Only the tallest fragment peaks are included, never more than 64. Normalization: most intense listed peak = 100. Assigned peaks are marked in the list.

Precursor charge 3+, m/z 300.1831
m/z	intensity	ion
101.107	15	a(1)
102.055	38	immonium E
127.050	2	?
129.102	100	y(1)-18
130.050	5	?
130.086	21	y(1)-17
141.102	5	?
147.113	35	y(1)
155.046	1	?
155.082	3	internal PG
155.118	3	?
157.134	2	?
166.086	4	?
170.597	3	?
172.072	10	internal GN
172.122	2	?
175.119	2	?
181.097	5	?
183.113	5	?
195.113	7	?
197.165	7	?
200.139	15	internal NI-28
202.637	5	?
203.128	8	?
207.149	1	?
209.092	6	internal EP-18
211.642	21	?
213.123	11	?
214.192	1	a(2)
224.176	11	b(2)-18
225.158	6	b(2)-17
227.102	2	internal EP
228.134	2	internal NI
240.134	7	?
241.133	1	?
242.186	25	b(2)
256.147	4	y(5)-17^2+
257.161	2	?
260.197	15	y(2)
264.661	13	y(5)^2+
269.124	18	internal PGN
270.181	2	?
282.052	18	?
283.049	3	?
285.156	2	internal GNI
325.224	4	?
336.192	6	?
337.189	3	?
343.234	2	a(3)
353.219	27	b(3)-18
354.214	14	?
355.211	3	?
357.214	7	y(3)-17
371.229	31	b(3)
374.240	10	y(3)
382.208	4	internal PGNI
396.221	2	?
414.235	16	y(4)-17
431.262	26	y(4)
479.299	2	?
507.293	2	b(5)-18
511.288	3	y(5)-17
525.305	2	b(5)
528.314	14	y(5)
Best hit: KLEPGNIK 99%
Formula: C40H71N11O12
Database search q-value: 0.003
Residues the ladder does not order: K1-L2

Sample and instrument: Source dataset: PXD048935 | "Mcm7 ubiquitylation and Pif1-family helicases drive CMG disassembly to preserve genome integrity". Species sampled: Saccharomyces cerevisiae. Recorded for this sample: strain: W303 background; material: cell extract immunoprecipitate; time: mid S-phase; extract: IgG immunoprecipitation, gel lane cut into 40 slices. Protease: trypsin. The mass spectrometer used for acquisition was Orbitrap Exploris 480.